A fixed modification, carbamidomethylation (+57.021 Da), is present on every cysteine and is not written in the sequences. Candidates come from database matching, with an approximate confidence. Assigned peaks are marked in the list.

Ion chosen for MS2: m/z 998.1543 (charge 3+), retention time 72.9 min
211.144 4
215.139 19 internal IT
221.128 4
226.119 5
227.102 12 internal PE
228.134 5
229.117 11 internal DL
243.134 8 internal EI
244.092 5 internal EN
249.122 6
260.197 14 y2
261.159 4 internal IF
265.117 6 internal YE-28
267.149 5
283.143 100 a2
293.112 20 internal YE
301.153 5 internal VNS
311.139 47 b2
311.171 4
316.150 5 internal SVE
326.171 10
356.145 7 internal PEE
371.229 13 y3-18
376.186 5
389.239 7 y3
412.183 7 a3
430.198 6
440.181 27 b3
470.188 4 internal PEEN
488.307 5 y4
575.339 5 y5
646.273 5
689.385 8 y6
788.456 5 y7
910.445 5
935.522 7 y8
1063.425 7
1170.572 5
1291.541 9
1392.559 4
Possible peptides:
  FYEITPEENSQLQDLDIFVNSVEIK + a sodium ion in place of a proton (+21.982 Da) (site open) (40%)

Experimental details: The digestion used trypsin. Fragment ions were generated by HCD.